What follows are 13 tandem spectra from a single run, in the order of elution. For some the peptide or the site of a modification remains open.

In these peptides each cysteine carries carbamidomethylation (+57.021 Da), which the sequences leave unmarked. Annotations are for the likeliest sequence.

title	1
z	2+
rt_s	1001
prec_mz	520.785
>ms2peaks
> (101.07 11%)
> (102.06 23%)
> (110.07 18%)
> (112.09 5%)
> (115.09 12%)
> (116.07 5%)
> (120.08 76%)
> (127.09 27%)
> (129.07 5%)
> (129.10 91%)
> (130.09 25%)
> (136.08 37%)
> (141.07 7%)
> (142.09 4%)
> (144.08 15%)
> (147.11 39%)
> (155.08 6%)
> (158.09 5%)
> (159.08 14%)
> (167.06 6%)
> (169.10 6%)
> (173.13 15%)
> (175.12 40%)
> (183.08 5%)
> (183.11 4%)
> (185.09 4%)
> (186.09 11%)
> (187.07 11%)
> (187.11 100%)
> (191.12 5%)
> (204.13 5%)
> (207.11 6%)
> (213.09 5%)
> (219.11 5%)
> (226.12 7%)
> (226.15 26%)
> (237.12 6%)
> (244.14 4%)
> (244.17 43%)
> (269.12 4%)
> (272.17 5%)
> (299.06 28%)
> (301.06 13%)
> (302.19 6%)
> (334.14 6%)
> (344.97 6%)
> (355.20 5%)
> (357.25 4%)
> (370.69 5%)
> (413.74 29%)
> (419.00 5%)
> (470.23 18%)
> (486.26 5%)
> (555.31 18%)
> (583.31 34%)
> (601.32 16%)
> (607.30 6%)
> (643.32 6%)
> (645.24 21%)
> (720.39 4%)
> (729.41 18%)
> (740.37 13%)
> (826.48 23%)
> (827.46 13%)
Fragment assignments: 187.11 (a_2), 129.10 (y_1-H2O), 244.17 (y_2), 147.11 (y_1), 583.31 (y_5-H2O), 413.74 (y_7++), 226.15 (y_2-H2O), 130.09 (y_1-NH3), 102.06 (E immonium), 470.23 (internal PKED), 729.41 (y_6), 601.32 (y_5), 355.20 (internal PKE), 486.26 (internal KEDL), 357.25 (y_3)
Assignment: DVPKEDLPK, 95%
Calculated monoisotopic mass: 1039.5550 Da
Share of listed intensity explained: 45%
Residues whose order the peaks leave open: D1-V2, E5-D6

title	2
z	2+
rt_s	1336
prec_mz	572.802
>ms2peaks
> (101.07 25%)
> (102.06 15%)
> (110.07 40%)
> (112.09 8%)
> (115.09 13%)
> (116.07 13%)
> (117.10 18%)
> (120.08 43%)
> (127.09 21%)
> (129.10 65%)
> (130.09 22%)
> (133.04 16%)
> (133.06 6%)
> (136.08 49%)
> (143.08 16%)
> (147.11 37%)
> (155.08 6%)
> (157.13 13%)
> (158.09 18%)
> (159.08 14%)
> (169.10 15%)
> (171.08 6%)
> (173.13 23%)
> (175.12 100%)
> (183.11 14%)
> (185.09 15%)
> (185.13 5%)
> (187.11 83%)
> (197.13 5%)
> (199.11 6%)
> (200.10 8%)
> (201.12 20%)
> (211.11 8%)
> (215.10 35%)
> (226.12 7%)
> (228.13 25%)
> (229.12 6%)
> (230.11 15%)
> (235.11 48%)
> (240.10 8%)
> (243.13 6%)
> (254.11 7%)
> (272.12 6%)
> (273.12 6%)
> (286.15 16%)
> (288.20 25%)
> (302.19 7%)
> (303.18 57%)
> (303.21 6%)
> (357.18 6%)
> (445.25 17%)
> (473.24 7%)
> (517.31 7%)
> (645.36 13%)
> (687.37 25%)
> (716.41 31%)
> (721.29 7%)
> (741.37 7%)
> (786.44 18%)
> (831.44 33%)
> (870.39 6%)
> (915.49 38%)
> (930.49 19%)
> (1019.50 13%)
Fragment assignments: 175.12 (y_1), 187.11 (a_2), 303.18 (y_2), 215.10 (b_2), 831.44 (y_7), 716.41 (y_6), 101.07 (Q immonium), 930.49 (y_8), 158.09 (y_1-NH3), 286.15 (y_2-NH3), 645.36 (y_5), 112.09 (R-NH3 immonium), 517.31 (y_4)
Assignment: DVVDAQTIQR, 98%
Calculated monoisotopic mass: 1143.5884 Da
Share of listed intensity explained: 34%
Residues whose order the peaks leave open: D1-V2, T7-I8

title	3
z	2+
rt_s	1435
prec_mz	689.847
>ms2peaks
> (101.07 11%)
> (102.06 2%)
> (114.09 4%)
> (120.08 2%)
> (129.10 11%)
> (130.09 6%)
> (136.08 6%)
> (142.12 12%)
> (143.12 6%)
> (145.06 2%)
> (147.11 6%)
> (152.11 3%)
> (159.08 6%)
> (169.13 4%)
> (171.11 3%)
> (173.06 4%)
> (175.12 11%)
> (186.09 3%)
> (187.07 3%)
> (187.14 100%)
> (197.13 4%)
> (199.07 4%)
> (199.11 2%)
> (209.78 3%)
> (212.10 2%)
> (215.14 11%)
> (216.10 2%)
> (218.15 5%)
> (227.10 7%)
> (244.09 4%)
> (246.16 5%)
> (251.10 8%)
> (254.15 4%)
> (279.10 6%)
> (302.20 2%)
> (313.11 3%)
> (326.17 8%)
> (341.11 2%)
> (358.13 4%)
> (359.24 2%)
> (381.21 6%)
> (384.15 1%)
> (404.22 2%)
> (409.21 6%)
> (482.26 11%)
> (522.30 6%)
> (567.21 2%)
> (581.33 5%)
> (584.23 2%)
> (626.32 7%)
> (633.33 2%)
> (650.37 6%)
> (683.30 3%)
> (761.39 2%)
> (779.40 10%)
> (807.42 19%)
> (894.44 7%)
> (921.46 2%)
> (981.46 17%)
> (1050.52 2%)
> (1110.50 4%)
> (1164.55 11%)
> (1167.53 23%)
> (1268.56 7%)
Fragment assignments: none
Assignment: unassigned

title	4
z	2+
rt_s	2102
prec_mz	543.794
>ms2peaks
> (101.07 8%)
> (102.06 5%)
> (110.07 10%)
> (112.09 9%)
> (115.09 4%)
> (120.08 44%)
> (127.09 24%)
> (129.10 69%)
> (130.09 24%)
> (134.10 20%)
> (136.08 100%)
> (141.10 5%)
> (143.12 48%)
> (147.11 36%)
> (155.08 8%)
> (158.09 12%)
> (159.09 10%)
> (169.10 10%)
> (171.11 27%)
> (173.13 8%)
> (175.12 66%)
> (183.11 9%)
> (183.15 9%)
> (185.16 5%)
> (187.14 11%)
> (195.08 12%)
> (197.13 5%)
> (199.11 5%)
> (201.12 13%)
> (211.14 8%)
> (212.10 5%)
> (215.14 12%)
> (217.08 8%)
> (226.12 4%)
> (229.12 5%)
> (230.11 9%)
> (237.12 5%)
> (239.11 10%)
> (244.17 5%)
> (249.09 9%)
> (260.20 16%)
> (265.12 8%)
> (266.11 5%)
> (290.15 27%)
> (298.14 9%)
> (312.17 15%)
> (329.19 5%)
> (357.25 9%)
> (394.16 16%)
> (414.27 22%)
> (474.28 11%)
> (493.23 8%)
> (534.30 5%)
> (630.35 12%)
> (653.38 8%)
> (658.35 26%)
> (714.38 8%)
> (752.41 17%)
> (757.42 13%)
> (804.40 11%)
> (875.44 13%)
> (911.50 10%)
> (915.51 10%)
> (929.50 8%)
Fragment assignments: 129.10 (y_1-H2O), 147.11 (y_1), 130.09 (y_1-NH3), 414.27 (y_4), 260.20 (y_2), 357.25 (y_3), 155.08 (b_2-H2O), 102.06 (E immonium)
Assignment: TAEGKADGPLK, 70%

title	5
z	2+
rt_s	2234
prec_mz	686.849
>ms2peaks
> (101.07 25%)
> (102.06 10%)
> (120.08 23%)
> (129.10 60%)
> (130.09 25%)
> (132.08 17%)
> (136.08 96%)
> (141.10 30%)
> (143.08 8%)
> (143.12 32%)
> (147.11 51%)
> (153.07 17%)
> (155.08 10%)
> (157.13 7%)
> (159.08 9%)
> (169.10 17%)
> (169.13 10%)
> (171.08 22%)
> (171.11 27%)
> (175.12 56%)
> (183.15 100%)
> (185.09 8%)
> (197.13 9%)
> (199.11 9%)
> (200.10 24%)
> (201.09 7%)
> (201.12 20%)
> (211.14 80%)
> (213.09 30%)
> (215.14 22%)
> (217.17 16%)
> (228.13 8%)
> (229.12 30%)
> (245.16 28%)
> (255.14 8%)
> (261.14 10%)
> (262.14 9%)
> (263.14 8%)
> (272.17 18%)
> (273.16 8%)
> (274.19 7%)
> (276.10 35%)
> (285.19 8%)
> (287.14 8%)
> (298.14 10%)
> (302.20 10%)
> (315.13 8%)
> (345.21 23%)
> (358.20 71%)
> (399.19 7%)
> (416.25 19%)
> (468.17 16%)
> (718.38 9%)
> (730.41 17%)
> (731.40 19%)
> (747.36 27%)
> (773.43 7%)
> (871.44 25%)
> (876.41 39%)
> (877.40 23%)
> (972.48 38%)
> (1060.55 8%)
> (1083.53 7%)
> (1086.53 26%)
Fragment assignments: none
Assignment: unidentified

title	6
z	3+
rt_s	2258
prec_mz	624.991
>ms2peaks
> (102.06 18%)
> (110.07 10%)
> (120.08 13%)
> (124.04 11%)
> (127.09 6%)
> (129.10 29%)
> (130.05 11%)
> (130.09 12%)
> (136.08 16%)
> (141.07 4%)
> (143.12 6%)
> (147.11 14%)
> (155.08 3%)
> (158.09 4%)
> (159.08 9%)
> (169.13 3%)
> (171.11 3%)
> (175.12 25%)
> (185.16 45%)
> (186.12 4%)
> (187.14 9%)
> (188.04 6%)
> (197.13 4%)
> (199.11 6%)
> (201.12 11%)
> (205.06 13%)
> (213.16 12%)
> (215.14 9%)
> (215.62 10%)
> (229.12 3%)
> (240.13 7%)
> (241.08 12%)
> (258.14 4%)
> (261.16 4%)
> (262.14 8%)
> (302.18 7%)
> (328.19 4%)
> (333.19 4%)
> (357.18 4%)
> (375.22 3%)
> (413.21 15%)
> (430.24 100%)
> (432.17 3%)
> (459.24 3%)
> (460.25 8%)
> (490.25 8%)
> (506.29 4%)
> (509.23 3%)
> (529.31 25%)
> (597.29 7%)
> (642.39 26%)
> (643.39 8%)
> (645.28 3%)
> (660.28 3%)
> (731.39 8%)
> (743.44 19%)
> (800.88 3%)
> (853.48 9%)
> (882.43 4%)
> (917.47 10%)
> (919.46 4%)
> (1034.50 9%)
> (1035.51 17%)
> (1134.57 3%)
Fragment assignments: none
Assignment: unknown
Several fragments fit a peptide of similar m/z: IVDSTGALDIDK, charge 2, m/z 623.83; its peaks: 147.11 (y_1), 213.16 (b_2), 262.14 (y_2), 328.19 (b_3), 375.22 (y_3), 490.25 (y_4), 731.39 (y_7), 1034.50 (y_10)

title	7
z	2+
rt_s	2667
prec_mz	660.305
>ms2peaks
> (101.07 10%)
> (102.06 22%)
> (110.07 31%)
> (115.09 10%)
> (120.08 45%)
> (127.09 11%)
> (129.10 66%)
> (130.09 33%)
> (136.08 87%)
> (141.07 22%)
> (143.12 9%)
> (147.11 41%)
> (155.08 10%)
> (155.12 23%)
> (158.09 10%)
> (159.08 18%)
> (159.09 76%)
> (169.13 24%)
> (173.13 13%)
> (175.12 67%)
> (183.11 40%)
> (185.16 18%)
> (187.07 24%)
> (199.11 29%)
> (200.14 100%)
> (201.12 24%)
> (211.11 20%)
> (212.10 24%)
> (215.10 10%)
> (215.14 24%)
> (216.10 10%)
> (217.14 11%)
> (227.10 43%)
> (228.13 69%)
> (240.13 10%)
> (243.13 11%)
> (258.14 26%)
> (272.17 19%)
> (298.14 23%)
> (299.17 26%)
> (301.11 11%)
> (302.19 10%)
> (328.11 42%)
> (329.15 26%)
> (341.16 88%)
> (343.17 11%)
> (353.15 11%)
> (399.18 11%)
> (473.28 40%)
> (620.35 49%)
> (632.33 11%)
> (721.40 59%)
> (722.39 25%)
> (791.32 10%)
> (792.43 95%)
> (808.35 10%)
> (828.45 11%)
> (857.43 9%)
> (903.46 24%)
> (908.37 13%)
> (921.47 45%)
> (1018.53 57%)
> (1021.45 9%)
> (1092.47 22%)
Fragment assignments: 200.14 (a_2), 228.13 (b_2), 129.10 (y_1-H2O), 147.11 (y_1), 130.09 (y_1-NH3), 299.17 (b_3), 258.14 (y_2-H2O), 102.06 (E immonium), 1092.47 (y_9), 211.11 (b_2-NH3), 908.37 (y_7), 1021.45 (y_8)
Assignment: NLALDCDELEK, 60%
Probably co-isolated: ADNPEATFGGIAR, charge 2, m/z 659.82; its peaks: 175.12 (y_1), 187.07 (b_2), 301.11 (b_3), 473.28 (y_5), 620.35 (y_6), 721.40 (y_7), 792.43 (y_8), 1018.53 (y_10)

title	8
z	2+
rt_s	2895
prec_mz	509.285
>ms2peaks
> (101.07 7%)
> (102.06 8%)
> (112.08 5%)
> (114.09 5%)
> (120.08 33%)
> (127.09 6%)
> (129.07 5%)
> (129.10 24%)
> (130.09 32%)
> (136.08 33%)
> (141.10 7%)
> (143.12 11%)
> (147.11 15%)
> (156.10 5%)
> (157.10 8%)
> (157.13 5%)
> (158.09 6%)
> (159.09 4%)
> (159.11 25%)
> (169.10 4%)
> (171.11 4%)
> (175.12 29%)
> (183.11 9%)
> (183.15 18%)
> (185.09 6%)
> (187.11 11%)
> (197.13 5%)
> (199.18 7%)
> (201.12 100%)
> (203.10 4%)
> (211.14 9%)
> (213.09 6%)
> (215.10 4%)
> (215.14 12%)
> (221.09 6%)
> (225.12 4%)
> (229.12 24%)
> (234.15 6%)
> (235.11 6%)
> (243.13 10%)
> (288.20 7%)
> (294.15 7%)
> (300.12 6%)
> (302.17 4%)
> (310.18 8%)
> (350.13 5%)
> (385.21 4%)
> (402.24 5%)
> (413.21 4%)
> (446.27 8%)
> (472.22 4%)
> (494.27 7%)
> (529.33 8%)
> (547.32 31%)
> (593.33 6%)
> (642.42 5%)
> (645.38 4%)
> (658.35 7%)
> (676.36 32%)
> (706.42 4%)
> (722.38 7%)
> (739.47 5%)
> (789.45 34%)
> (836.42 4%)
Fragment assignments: 201.12 (a_2), 789.45 (y_7), 676.36 (y_6), 547.32 (y_5), 175.12 (y_1), 229.12 (b_2), 102.06 (E immonium), 446.27 (y_4), 658.35 (y_6-H2O), 158.09 (y_1-NH3), 302.17 (internal TSL)
Assignment: DILETSLAR, 85%
Calculated monoisotopic mass: 1016.5502 Da
Share of listed intensity explained: 38%
Residues whose order the peaks leave open: D1-I2, S6-A8

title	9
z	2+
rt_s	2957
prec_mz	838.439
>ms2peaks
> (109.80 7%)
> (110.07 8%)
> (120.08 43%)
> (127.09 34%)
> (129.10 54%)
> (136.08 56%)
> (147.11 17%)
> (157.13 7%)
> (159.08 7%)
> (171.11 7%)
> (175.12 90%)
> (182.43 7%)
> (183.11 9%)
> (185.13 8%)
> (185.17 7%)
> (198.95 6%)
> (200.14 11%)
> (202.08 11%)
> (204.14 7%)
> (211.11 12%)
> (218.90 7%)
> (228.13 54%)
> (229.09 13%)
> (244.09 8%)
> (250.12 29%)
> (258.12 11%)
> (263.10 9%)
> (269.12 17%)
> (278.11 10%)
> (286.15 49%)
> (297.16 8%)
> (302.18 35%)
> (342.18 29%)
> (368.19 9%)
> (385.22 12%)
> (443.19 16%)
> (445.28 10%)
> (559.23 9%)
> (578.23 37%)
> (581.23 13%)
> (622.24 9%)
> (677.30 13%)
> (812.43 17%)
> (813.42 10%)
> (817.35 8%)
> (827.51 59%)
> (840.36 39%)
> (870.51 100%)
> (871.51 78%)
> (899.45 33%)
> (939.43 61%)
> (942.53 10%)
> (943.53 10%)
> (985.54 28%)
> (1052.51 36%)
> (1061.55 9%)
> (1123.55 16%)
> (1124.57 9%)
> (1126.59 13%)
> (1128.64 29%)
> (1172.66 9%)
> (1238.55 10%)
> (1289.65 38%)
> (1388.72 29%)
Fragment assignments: none
Assignment: no reliable match

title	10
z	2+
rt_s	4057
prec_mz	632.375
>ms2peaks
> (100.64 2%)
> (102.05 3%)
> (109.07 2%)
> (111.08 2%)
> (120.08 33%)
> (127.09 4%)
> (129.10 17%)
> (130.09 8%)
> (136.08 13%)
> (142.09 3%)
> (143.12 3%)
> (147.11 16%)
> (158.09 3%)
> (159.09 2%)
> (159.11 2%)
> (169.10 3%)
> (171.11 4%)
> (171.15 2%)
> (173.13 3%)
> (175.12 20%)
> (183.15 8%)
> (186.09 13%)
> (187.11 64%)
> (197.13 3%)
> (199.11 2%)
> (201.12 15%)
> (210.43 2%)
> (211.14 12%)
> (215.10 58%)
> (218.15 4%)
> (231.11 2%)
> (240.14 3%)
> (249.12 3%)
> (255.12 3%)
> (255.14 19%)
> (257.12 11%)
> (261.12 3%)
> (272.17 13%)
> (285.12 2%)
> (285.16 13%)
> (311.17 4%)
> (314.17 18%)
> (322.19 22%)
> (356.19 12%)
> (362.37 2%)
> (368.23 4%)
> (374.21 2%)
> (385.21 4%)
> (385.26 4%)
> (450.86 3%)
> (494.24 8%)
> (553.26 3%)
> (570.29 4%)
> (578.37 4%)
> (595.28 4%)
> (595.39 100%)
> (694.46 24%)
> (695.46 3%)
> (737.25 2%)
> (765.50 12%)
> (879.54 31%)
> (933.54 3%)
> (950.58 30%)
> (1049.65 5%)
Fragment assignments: 595.39 (y_5), 950.58 (y_8), 694.46 (y_6), 314.17 (b_3), 129.10 (y_1-H2O), 147.11 (y_1), 356.19 (internal QQV), 130.09 (y_1-NH3), 570.29 (b_5), 578.37 (y_5-NH3), 553.26 (b_5-NH3), 102.05 (a_1)
Assignment: EIAQQVVIHVK, 30%

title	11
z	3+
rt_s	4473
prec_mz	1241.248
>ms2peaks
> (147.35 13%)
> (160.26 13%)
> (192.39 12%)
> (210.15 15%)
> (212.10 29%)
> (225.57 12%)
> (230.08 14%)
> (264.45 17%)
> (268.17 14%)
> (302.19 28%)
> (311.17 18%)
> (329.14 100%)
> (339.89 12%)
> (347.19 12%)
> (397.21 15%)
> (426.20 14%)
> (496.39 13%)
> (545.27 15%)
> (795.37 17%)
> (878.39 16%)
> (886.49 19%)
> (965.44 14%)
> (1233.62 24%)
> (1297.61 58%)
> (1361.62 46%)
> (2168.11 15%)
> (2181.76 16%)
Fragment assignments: none
Assignment: none found

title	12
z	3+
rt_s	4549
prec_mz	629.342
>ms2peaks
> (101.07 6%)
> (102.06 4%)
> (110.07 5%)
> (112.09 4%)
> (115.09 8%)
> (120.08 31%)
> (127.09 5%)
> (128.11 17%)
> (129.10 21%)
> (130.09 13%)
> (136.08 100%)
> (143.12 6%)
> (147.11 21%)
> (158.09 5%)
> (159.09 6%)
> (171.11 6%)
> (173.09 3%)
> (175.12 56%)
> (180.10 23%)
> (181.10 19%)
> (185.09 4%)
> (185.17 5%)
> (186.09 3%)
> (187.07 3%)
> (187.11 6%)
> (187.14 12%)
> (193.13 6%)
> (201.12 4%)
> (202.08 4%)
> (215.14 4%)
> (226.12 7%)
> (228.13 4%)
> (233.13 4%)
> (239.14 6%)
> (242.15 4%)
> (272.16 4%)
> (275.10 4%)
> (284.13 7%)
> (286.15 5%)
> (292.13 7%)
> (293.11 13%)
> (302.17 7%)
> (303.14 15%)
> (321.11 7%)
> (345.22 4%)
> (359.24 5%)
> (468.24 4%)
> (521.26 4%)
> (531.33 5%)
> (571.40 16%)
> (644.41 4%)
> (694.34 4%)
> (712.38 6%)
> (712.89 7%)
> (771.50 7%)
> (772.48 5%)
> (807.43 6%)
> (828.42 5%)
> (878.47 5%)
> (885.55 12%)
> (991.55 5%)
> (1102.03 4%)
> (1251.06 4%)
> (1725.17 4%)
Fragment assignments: none
Assignment: unknown

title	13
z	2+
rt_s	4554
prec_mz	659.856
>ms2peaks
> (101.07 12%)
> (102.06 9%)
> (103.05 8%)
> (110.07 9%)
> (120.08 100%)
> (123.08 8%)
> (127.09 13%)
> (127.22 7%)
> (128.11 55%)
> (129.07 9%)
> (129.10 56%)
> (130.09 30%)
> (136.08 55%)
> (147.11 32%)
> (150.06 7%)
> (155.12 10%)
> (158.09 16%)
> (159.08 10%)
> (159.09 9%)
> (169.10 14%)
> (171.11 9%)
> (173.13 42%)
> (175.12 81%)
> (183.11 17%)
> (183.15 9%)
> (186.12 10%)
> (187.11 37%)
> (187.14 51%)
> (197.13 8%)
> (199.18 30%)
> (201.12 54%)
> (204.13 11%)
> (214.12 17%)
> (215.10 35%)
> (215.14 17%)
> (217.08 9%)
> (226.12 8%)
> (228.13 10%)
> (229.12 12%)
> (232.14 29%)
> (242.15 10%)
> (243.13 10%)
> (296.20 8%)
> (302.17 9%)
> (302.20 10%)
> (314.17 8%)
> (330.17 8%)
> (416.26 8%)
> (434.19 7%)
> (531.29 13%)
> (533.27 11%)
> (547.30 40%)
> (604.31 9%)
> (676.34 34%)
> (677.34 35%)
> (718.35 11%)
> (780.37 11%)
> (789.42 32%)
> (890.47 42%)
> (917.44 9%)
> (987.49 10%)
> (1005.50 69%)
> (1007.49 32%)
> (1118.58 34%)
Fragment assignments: 175.12 (y_1), 1005.50 (y_8), 201.12 (b_2), 173.13 (a_2), 890.47 (y_7), 547.30 (y_4), 676.34 (y_5), 1118.58 (y_9), 789.42 (y_6), 183.11 (b_2-H2O), 158.09 (y_1-NH3), 987.49 (y_8-H2O), 102.06 (E immonium), 159.09 (W immonium), 296.20 (b_3-H2O), 330.17 (internal TID)
Assignment: VTIDTLEWSVR, 99%
Calculated monoisotopic mass: 1317.6929 Da
Share of listed intensity explained: 35%
Residues whose order the peaks leave open: V1-T2, W8-V10

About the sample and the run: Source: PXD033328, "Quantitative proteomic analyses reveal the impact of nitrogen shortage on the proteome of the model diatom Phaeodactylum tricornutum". The specimen is from Phaeodactylum tricornutum. Experimental condition: strain: Pt1 CCMP2561; material: cells; time: 7 days. Proteins were cut into peptides with trypsin. Setup: Q Exactive HF, HCD.